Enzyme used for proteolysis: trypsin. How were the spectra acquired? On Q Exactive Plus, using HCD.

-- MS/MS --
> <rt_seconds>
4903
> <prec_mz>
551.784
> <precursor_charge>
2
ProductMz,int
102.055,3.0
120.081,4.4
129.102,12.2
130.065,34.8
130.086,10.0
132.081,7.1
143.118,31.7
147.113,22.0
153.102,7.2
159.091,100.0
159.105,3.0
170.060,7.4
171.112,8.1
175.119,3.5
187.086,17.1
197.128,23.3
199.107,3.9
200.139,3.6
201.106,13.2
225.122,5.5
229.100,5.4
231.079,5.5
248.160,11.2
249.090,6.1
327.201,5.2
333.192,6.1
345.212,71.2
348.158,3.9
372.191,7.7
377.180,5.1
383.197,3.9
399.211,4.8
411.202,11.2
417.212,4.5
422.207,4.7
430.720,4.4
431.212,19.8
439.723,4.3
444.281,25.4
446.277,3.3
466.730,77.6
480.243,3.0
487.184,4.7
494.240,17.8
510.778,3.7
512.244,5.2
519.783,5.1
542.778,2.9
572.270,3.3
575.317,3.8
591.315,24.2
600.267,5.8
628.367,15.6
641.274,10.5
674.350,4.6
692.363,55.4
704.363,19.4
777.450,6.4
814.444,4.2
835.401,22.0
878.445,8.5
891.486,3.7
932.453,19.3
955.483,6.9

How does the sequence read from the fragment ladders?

The precursor appears at m/z 551.784 with charge 2+; its neutral mass is 1101.553 Da.

The y series goes from the C-terminus, and its starting value is water plus a proton (19.018):
y1 147.113: +128.095 = K
y2 248.160: +101.047 = T
y3 345.212: +97.052 = P
y4 444.281: +99.069 = V
y5 591.315: +147.034 = M(+15.99)
y6 692.363: +101.048 = T
y7 878.445: +186.082 = W
Subtracting the last y ion from MH+: 224.12 = an unread stretch

The b-ion series, read from the N-terminus, with a start of 1.007 (one proton):
b(n) 225.122: +224.115 = an unread stretch
b(n) 411.202: +186.080 = W
b(n) 512.244: +101.042 = T

What the steps support is [224.115]WTM(+15.99)VPTK; they leave the rest open.

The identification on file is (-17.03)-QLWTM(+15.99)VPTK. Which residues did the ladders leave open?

(-17.03)-QL weighs 224.116, for the gap of 224.115.
The whole peptide comes to 1101.553 Da, against 1101.553 measured.

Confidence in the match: 99%
Interpreted peaks: 129.102 y1-H2O, 130.086 y1-NH3, 147.113 y1, 159.091 W immonium, 171.112 internal PT-CO, 197.128 a2, 199.107 internal PT, 225.122 b2, 231.079 internal TM(+15.99)-H2O, 248.160 y2, 249.090 internal TM(+15.99), 327.201 y3-H2O, 345.212 y3, 348.158 internal TM(+15.99)V, 411.202 b3, 430.720 y7-H2O²⁺, 431.212 y7-NH3²⁺, 439.723 y7²⁺, 444.281 y4, 494.240 b4-H2O, 512.244 b4, 519.783 p-CH4SO²⁺, 542.778 p-H2O²⁺, 591.315 y5, 628.367 y6-CH4SO, 641.274 b5-H2O, 674.350 y6-H2O, 692.363 y6, 814.444 y7-CH4SO, 878.445 y7